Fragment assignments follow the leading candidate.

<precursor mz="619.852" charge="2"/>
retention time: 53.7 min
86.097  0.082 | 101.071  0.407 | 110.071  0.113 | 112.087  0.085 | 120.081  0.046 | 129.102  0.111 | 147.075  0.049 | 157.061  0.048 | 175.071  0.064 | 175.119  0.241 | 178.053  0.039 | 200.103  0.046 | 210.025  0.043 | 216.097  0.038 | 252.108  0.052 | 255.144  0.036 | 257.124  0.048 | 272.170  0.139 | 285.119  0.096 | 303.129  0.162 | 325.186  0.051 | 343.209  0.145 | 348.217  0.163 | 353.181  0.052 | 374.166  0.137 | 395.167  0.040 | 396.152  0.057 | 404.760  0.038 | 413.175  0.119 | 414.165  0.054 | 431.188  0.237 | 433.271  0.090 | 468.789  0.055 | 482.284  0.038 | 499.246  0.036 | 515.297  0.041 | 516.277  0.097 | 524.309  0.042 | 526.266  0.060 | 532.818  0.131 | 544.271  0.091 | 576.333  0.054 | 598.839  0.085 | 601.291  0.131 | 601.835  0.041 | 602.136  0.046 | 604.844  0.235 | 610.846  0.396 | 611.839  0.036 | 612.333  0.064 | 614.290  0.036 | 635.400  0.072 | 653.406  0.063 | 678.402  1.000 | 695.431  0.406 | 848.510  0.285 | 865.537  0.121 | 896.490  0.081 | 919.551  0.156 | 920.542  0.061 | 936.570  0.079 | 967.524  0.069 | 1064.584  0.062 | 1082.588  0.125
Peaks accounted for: 175.12 = y1 +R | 272.17 = y2 +P | 343.21 = y3 +A | 695.43 = y6 +PVR | 348.22 = y6^2 | 404.76 = y7^2 +I | 865.54 = y8 +G | 433.27 = y8^2 | 936.57 = y9 +A | 468.79 = y9^2 | 532.82 = y10^2 +Q | 576.33 = y11^2 +S | 175.07 = b2 +SS | 303.13 = b3 +Q | 374.17 = b4 +A | 431.19 = b5 +G | 544.27 = b6 +I | 896.49 = b9 +PVR | 967.52 = b10 +A | 1064.58 = b11 +P | 255.14 = y2-NH3 | 482.28 = y4-NH3 | 678.40 = y6-NH3 | 848.51 = y8-NH3 | 919.55 = y9-NH3 | 524.31 = y10-NH3^2 | 157.06 = b2-H2O | 285.12 = b3-H2O | 413.18 = b5-H2O | 414.17 = b5-NH3 | 526.27 = b6-H2O | 147.08 = a2 | 516.28 = a6 | 610.85 = parent-H2O^2 | 200.10 = int(QA) | 216.10 = int(SQ) | 257.12 = int(QAG) | 86.10 = imm L/I | 101.07 = imm Q | 112.09 = imm R-NH3
Top candidate: SSQAGIPVRAPR (confidence 99%)
PTMs: none
Calculated mass: 1237.6891 Da
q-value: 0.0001
Source protein: Neuropeptide W (NPW, Q8N729)
Position in protein: 105-116
Taxon: Homo sapiens
Measured neutral mass: 1237.689 Da

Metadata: Species listed for the study: Homo sapiens and Mus musculus. Digestion of the proteins employed trypsin. The data come from Q Exactive.